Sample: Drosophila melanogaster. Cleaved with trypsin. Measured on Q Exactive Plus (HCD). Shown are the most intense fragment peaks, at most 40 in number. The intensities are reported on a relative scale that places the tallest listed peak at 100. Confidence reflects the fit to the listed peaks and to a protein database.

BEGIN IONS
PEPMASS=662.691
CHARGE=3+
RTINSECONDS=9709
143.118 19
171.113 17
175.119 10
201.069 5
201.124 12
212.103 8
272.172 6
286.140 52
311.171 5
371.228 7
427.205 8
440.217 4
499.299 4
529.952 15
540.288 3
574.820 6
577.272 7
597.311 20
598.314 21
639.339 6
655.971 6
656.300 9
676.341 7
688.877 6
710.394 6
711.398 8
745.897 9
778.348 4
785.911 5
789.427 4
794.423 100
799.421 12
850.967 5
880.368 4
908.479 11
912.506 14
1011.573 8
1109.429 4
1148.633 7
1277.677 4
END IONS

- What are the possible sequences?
  #1 GLDIPNVEHVIHYQVPR (confident)

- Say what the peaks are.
  143.118 (a2), 171.113 (b2), 175.119 (y1), 212.103 (int PN), 272.172 (y2), 286.140 (b3), 311.171 (int PNV), 440.217 (int DIPN), 499.299 (y4), 574.820 (y9++), 577.272 (int PNVEH), 639.339 (y10++), 676.341 (int PNVEHV), 688.877 (y11++), 745.897 (y12++), 785.911 (y13-NH3++), 794.423 (y13++), 799.421 (y6), 850.967 (y14++), 908.479 (y15++), 912.506 (y7), 1011.573 (y8), 1148.633 (y9), 1277.677 (y10)

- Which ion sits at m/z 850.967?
  m/z: 850.967 | Ion: y14++ | Description: the last 14 residues (IPNVEHVIHYQVPR), charge 2+